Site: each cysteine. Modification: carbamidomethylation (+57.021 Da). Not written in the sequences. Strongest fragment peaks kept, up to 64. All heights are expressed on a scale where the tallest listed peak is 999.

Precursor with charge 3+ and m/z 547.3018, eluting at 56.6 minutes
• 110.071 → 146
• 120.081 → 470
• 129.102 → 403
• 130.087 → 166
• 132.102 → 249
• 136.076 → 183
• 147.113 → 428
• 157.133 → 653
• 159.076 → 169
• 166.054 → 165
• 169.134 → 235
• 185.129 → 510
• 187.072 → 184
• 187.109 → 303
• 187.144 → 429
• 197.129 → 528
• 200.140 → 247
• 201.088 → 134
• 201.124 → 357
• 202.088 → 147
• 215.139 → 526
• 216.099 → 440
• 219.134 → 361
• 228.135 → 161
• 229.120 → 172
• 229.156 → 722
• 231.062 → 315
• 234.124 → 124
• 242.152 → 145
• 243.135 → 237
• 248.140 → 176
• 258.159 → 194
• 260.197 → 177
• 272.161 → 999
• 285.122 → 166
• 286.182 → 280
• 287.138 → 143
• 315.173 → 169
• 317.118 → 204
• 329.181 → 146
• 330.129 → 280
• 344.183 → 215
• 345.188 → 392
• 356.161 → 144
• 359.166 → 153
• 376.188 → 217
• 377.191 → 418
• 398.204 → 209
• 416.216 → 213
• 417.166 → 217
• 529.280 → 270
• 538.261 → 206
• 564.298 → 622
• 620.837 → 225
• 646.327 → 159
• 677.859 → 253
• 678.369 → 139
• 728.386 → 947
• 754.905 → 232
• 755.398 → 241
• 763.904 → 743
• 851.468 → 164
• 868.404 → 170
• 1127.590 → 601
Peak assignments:
y1+ +K: 147.113
y2+ +L: 260.197
y5+ +PEC: 646.327
y9+: 1127.590
y9++: 564.298
y10++ +L: 620.837
y11++ +N: 677.859
y12++ +T: 728.386
y13++ +A: 763.904
b2+ +IA: 185.129
y1-H2O+: 129.102
y1-NH3+: 130.087
y13-H2O++: 754.905
y13-NH3++: 755.398
a2+: 157.133
ATN internal: 287.138
TNL internal: 329.181
Suggested sequence: IATNLPVREPECLK
Chance of being right: 99%
Elemental formula: C71H122N20O22S; Bond coverage: 8 of 13; Observed mass: 1638.884 Da

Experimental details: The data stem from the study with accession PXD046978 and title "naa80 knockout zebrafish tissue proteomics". The material is from Danio rerio. The sample: material: gut; genotype: wild type. The digesting enzyme was trypsin. MS2 spectra: HCD, acquired on Orbitrap Exploris 480.